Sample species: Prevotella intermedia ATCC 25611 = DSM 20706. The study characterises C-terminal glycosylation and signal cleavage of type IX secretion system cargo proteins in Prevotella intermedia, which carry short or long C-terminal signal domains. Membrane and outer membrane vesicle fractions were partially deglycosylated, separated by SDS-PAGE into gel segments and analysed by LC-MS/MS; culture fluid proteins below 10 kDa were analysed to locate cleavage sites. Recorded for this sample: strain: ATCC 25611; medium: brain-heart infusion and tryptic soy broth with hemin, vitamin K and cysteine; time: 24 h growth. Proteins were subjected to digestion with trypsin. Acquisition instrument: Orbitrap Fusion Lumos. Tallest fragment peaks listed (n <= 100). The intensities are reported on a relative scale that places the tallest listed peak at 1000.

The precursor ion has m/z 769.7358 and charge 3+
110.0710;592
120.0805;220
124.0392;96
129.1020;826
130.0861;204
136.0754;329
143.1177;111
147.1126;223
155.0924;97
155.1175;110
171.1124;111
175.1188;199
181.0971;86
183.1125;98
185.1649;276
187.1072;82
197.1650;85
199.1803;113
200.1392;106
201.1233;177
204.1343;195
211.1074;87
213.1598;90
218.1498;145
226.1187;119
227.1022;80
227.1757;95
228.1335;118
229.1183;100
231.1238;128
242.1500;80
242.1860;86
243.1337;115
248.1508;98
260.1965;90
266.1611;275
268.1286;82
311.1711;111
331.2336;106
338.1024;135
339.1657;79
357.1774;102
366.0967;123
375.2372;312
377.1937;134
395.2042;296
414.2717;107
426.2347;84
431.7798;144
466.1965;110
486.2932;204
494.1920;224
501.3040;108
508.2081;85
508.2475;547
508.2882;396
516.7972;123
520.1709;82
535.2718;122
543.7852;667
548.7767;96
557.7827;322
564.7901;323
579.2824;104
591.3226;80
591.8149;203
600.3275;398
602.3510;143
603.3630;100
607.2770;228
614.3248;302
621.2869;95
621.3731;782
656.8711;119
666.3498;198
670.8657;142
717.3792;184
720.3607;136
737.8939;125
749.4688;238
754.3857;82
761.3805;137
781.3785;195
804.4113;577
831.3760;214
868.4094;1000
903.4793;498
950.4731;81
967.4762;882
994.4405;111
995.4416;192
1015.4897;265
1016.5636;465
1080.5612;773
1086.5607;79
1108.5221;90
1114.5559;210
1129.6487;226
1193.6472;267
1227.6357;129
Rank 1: HKELLKC(triox)DVILVSDTSM(ox)IAK
Conf.: good
Formula: C98H171N25O34S2 | Matched intensity: 66% | Bonds covered: 15 of 19 | Measured neutral mass: 2306.186 Da | Order not shown by the fragments: H1-K2, C7-D8, T15-M17
Explained peaks: 868.4094 (y8) | 967.4762 (y9) | 129.1020 (y1-H2O) | 621.3731 (b5) | 1080.5612 (y10) | 110.0710 (imm H) | 804.4113 (y8-CH4SO) | 508.2475 (b8++) | 903.4793 (y9-CH4SO) | 1016.5636 (y10-CH4SO) | 508.2882 (b4) | 557.7827 (b9++) | 375.2372 (b6++) | 614.3248 (b10++) | 395.2042 (b3) | 185.1649 (int VI-CO) | 266.1611 (b2) | 1193.6472 (y11) | 1015.4897 (b8) | 749.4688 (b6) | 1129.6487 (y11-CH4SO) | 494.1920 (int KC(triox)DV) | 147.1126 (y1) | 1114.5559 (b9) | 130.0861 (y1-NH3) | 666.3498 (y6) | 781.3785 (y7) | 717.3792 (y7-CH4SO) | 201.1233 (y2-NH3) | 218.1498 (y2) | 602.3510 (y6-CH4SO) | 670.8657 (b11++) | 377.1937 (b3-H2O) | 1227.6357 (b10) | 231.1238 (y4-NH3++) | 366.0967 (int C(triox)DV) | 243.1337 (int EL) | 199.1803 (int LL-CO) | 501.3040 (y5-CH4SO) | 414.2717 (y4-CH4SO) | 200.1392 (y2-H2O) | 331.2336 (y3) | 603.3630 (b5-H2O) | 248.1508 (b2-H2O) | 548.7767 (b9-H2O++) | 227.1757 (int LL) | 213.1598 (int VI) | 242.1860 (int LK) | 508.2081 (int LKC(triox)D) | 187.1072 (int VS) | 1086.5607 (a9)